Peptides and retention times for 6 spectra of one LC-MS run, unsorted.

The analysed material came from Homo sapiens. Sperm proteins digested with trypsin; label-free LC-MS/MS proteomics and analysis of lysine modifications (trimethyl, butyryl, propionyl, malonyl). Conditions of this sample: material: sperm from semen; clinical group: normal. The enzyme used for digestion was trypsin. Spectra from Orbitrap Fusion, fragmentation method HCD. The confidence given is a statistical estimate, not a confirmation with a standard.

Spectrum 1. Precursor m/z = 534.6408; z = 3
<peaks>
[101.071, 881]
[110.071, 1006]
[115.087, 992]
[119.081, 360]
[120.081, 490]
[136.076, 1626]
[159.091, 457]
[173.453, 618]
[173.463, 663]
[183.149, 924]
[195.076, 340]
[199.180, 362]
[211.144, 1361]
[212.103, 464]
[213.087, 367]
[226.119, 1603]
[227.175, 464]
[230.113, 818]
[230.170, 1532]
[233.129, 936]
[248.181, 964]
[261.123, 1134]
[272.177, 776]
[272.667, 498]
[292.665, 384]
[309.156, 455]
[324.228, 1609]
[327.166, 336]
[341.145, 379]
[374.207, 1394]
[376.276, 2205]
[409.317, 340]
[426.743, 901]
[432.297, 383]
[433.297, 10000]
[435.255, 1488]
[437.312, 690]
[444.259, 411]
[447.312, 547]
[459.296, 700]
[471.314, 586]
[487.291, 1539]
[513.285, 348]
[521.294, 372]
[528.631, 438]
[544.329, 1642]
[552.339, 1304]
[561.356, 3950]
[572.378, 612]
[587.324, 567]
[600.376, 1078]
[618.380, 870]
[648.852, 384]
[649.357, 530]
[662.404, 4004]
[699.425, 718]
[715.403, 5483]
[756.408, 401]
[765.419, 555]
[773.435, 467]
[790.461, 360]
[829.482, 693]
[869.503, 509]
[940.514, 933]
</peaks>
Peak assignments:
mz,ion
376.276,y1
433.297,y2
561.356,y3
662.404,y4
790.461,y5
444.259,y6^2+
261.123,b2
374.207,b3
487.291,b4
600.376,b5
715.403,b6
940.514,b8
544.329,y3-NH3
272.667,y3-NH3^2+
773.435,y5-NH3
869.503,y6-H2O
435.255,y6-H2O^2+
233.129,a2
459.296,a4
572.378,a5
183.149,int(PL-CO)
199.180,int(LL-CO)
211.144,int(PL)
212.103,int(QT-H2O)
213.087,int(DP)
226.119,int(PQ)
227.175,int(LL)
230.113,int(QT)
309.156,int(PQT-H2O)
324.228,int(PLL)
327.166,int(PQT)
341.145,int(DPQ)
437.312,int(PLLI)
552.339,int(PLLID)
101.071,imm. Q
136.076,imm. Y
230.170,whole tag
Interpretation: YPLLIDPQTQGK[TMT6plex] 99%
RT: 25.5 min

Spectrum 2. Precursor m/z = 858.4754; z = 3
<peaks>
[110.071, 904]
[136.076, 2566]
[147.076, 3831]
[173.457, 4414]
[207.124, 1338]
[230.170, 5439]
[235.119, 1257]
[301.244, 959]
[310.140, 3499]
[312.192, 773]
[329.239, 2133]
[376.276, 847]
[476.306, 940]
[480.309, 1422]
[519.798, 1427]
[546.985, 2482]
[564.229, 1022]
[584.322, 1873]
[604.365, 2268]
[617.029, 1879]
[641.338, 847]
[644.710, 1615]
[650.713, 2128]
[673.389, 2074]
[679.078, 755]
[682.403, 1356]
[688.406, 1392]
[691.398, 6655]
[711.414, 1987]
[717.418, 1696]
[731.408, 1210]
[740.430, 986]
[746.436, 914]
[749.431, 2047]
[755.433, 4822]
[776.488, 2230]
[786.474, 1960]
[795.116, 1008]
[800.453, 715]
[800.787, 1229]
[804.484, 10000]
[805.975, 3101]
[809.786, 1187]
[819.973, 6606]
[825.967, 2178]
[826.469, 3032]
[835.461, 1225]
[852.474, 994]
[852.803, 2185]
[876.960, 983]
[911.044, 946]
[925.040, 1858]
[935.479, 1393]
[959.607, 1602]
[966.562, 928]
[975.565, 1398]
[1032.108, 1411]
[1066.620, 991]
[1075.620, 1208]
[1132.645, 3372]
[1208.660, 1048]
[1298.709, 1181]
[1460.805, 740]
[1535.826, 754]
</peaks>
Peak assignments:
mz,ion
147.076,y1
310.140,y2
935.479,y8
1535.826,y11
329.239,b1
476.306,b2
604.365,b3
691.398,b4
804.484,b5
519.798,b7^2+
584.322,b8^2+
641.338,b9^2+
819.973,b10^2+
925.040,b12^2+
975.565,b13^2+
1032.108,b14^2+
1075.620,b15^2+
1132.645,b16^2+
876.960,y13-NH3^2+
673.389,b4-H2O
786.474,b5-H2O
966.562,b13-H2O^2+
1066.620,b15-H2O^2+
301.244,a1
776.488,a5
852.474,parent-H2O^3+
852.803,parent-NH3^3+
207.124,int(PH-CO)
235.119,int(PH)
312.192,int(PLT)
835.461,int(PHENK[TMT6plex])
110.071,imm. H
136.076,imm. Y
230.170,whole tag
Interpretation: [TMT6plex]-VFQSLPHENK[TMT6plex]PLTLSNYQ 99%
RT: 26.6 min

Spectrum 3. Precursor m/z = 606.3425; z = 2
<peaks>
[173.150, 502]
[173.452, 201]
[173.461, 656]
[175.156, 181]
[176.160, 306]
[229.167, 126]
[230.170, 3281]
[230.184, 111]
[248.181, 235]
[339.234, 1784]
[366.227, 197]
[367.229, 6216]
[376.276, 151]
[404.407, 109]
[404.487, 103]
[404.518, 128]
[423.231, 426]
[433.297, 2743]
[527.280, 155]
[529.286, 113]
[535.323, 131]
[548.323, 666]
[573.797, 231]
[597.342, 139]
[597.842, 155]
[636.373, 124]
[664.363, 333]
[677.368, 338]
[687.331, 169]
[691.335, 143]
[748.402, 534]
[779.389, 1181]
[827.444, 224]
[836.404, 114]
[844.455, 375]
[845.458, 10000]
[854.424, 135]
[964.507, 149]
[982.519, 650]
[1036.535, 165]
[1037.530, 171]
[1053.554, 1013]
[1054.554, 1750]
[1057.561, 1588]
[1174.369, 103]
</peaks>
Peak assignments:
mz,ion
376.276,y1
433.297,y2
548.323,y3
677.368,y4
748.402,y5
845.458,y6
423.231,y6^2+
367.229,b1
535.323,b3
664.363,b4
779.389,b5
836.404,b6
827.444,y6-H2O
339.234,a1
597.342,parent-H2O^2+
230.170,whole tag
597.842,parent-H2O^2+ 13C
Interpretation: [TMT6plex]-HPAEN[Deamidated]GK[TMT6plex] 99%
RT: 8.3 min

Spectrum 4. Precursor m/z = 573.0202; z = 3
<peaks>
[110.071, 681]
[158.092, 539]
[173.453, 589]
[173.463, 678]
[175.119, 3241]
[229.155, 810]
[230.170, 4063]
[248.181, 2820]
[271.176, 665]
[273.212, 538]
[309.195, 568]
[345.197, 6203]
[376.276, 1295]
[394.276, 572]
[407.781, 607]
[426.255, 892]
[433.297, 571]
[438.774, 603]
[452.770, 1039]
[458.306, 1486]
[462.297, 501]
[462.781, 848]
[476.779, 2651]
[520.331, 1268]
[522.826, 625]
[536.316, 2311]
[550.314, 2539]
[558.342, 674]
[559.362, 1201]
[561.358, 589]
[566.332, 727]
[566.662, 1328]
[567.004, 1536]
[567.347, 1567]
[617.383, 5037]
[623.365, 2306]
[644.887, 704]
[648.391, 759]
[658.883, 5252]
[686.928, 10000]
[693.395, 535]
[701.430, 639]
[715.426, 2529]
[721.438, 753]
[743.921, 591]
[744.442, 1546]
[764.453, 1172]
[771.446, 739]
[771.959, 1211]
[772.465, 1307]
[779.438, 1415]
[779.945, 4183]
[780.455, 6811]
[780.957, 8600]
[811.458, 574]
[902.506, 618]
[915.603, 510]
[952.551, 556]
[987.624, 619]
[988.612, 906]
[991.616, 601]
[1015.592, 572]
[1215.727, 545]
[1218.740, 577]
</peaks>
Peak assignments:
mz,ion
175.119,y1
902.506,y8
1015.592,y9
686.928,y10^2+
345.197,b1
522.826,b5^2+
623.365,b7^2+
658.883,b8^2+
715.426,b9^2+
158.092,y1-NH3
271.176,y2-NH3
567.347,parent-NH3^3+
230.170,whole tag
Interpretation: [TMT6plex]-N[Deamidated]K[TMT6plex]ITQSNAILR 98%
RT: 19.3 min

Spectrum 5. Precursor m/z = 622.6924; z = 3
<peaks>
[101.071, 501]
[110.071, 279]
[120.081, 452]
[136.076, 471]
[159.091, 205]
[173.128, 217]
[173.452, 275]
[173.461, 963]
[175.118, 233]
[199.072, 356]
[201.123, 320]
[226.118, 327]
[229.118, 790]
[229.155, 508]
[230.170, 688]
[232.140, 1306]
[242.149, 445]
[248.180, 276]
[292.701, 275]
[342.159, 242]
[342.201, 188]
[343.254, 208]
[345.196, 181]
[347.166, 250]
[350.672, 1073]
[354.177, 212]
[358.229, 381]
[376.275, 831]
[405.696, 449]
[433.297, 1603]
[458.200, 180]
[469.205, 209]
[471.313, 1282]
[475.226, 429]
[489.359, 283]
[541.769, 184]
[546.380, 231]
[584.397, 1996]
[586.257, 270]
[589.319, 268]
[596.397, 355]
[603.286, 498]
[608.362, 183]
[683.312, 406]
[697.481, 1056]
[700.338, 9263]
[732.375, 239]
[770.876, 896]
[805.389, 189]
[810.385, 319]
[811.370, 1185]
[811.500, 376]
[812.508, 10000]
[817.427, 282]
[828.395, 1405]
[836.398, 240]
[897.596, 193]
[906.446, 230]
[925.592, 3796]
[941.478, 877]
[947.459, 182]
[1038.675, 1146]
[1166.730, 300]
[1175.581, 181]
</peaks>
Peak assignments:
mz,ion
175.118,y1
232.140,y2
347.166,y3
475.226,y4
603.286,y5
700.338,y6
350.672,y6^2+
828.395,y7
941.478,y8
358.229,b1
471.313,b2
584.397,b3
697.481,b4
812.508,b5
925.592,b6
1038.675,b7
1166.730,b8
458.200,y4-NH3
586.257,y5-NH3
683.312,y6-NH3
342.159,y6-NH3^2+
811.370,y7-NH3
897.596,a6
201.123,int(LD-CO)
226.118,int(QP)
229.118,int(LD)
242.149,int(LQ)
342.201,int(LLD)
354.177,int(QPQ)
469.205,int(PQQN[Deamidated])
101.071,imm. Q
230.170,whole tag
Interpretation: [TMT6plex]-QLLLDILQPQQN[Deamidated]GR 99%
RT: 34.2 min

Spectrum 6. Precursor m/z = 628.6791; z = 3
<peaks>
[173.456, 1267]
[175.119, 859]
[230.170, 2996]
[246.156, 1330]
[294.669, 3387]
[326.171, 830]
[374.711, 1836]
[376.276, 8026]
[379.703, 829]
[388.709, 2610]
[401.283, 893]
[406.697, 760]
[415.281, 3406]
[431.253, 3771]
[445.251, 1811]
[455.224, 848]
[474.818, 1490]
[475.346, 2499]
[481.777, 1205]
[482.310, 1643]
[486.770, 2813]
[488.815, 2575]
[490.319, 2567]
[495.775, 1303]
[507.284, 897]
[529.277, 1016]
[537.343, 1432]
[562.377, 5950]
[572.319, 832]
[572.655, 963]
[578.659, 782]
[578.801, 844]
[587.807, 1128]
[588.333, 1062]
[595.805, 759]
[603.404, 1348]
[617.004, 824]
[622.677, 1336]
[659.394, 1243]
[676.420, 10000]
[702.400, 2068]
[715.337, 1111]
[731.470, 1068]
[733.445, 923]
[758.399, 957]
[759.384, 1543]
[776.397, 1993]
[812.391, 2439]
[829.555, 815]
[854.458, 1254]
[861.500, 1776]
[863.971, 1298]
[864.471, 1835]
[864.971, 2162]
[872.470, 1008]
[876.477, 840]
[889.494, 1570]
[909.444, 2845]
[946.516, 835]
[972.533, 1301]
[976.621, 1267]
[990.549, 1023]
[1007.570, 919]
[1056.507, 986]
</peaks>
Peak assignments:
mz,ion
376.276,y1
475.346,y2
562.377,y3
676.420,y4
588.333,b3
294.669,b3^2+
388.709,b5^2+
889.494,b6
445.251,b6^2+
990.549,b7
495.775,b7^2+
659.394,y4-NH3
876.477,y5-H2O
758.399,b5-H2O
759.384,b5-NH3
379.703,b5-H2O^2+
872.470,b6-NH3
972.533,b7-H2O
486.770,b7-H2O^2+
595.805,b8-H2O^2+
861.500,a6
622.677,parent-H2O^3+
230.170,whole tag
Interpretation: [TMT6plex]-RSDTSLTW[Dioxidation]NSVK[TMT6plex] 90%
RT: 20.7 min